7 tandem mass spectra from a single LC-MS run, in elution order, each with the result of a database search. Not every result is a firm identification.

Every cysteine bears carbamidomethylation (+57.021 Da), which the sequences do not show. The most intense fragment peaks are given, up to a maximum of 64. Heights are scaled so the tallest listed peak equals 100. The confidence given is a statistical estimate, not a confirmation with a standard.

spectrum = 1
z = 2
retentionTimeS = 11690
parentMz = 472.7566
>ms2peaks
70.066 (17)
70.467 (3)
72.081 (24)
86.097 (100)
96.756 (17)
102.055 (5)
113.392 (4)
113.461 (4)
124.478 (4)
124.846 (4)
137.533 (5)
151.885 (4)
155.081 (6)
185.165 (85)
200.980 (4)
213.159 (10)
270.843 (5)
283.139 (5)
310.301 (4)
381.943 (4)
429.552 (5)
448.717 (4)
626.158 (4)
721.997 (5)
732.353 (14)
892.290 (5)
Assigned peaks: -
Possible identities: none found

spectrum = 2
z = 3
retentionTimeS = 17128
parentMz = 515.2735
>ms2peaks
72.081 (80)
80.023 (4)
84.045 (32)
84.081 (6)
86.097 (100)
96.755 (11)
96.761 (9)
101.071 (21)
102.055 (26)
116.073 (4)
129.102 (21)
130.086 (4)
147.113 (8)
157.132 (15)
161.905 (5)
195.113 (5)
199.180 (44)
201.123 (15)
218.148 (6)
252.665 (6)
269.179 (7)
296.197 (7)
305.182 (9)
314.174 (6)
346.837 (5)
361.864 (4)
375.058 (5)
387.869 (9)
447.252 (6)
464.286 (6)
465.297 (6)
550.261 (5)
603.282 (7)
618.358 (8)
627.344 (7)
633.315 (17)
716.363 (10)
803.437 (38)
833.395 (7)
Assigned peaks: 147.113 y1 +K, 218.148 y2 +A, 305.182 y3 +S, 447.252 y5 +AA, 633.315 y7 +GE, 833.395 y9 +AE, 129.102 y1-H2O, 130.086 y1-NH3, 201.123 y2-NH3, 101.071 a1, 72.081 imm. V, 84.045 imm. E-H2O, 84.081 imm. K-NH3, 102.055 imm. E
Possible identities: {"QQKVVQAEGEAASAK": "90%"}

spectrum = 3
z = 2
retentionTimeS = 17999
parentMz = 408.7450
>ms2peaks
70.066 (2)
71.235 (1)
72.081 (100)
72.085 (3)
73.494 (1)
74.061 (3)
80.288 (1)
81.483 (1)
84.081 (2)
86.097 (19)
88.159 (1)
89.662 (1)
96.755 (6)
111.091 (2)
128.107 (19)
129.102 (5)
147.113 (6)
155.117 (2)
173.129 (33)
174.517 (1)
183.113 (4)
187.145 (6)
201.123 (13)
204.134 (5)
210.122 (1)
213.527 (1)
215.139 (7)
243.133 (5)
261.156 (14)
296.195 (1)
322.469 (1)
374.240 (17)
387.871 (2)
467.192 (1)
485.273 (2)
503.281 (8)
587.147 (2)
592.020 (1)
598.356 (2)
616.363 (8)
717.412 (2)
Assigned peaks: 147.113 y1 +K, 204.134 y2 +G, 261.156 y3 +G, 374.240 y4 +L, 503.281 y5 +E, 616.363 y6 +L, 717.412 y7 +T, 201.123 b2 +VT, 129.102 y1-H2O, 485.273 y5-H2O, 598.356 y6-H2O, 183.113 b2-H2O, 296.195 b3-H2O, 173.129 a2, 187.145 int. TL-CO, 215.139 int. TL, 243.133 int. LE, 72.081 imm. V, 74.061 imm. T, 84.081 imm. K-NH3, 86.097 imm. L/I
Possible identities: {"VTLELGGK": "95%"}

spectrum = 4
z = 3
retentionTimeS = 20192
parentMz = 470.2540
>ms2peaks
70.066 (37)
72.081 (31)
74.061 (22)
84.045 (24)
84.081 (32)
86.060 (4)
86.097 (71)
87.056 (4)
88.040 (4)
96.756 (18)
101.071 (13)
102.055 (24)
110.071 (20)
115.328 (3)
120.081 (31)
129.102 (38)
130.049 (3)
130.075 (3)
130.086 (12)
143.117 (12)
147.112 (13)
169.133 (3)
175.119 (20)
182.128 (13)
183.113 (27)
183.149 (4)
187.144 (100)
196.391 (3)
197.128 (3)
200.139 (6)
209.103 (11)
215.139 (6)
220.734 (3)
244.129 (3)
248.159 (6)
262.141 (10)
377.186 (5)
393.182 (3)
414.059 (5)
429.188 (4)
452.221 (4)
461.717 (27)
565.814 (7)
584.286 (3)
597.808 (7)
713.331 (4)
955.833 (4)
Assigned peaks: 147.112 y1 +K, 74.061 y1++, 248.159 y2 +T, 452.221 y4 +GM(+15.99), 597.808 y11++, 215.139 b2 +TL, 129.102 y1-H2O, 130.086 y1-NH3, 377.186 y3-H2O, 565.814 y11-CH4SO++, 197.128 b2-H2O, 187.144 a2, 84.081 imm. K-NH3, 86.097 imm. L/I, 88.040 imm. D
Possible identities: {"TLTIRDSGIGM(+15.99)TK": "60%", "something else": "40%"}

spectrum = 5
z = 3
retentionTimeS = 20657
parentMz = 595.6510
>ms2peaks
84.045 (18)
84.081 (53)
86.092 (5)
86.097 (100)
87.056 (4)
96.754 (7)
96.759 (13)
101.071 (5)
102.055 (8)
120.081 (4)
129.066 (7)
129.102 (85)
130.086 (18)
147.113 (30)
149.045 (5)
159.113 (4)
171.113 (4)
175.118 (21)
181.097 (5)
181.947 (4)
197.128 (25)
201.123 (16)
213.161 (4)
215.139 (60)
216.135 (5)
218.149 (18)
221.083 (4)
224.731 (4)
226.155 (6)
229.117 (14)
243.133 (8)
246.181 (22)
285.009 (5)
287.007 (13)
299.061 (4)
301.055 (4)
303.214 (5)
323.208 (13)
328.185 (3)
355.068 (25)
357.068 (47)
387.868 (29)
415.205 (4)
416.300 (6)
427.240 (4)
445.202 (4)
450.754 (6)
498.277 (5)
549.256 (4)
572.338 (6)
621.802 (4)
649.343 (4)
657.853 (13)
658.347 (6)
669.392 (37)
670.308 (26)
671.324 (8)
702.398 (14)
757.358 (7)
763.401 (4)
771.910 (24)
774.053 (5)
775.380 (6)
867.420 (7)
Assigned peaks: 147.113 y1 +K, 246.181 y2 +V, 702.398 y6, 450.754 y8++ +PT, 657.853 y12++, 771.910 y14++ +LD, 243.133 b2 +EI, 129.102 y1-H2O, 130.086 y1-NH3, 649.343 y12-NH3++, 763.401 y14-NH3++, 102.055 a1, 215.139 a2, 328.185 int. VEV, 415.205 int. SRGN, 84.045 imm. E-H2O, 84.081 imm. K-NH3, 86.097 imm. L/I, 87.056 imm. N
Possible identities: {"EILDSRGNPTVEVEVK": "80%", "something else": "20%"}

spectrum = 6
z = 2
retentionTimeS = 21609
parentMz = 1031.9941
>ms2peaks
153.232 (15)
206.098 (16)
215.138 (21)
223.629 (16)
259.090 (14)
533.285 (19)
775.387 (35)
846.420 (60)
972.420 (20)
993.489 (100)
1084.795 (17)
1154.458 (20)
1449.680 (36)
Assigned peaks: 533.285 y4, 775.387 y7 +GAN, 846.420 y8 +A, 993.489 y9 +F, 1449.680 y14, 215.138 a2, 259.090 int. EE
Possible identities: {"IEEELGDNAVFAGANFRNP": "90%"}

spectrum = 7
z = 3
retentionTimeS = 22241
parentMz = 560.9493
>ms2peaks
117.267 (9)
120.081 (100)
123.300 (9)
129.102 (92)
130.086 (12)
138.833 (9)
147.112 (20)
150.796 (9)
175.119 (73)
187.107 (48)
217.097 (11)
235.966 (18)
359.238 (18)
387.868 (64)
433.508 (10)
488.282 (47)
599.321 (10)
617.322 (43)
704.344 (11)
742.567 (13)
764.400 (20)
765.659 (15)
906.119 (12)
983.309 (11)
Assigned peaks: 175.119 y1 +R, 359.238 y3 +LA, 488.282 y4 +E, 617.322 y5 +E, 764.400 y6 +F, 704.344 b7, 599.321 y5-H2O, 187.107 int. VS, 120.081 imm. F
Possible identities: {"KMNVSSGVNFEELAR": "90%"}

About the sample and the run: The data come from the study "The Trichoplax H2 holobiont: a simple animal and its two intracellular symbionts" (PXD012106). This sample is of Trichoplax sp. H2 origin. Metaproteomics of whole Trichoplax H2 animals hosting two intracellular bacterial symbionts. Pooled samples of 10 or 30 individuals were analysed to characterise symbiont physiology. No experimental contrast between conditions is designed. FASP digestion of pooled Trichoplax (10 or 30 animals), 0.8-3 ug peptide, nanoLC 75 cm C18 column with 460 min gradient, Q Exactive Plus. Sample conditions: material: whole animals. Protein digestion was performed with trypsin. Tandem mass spectra were obtained by HCD.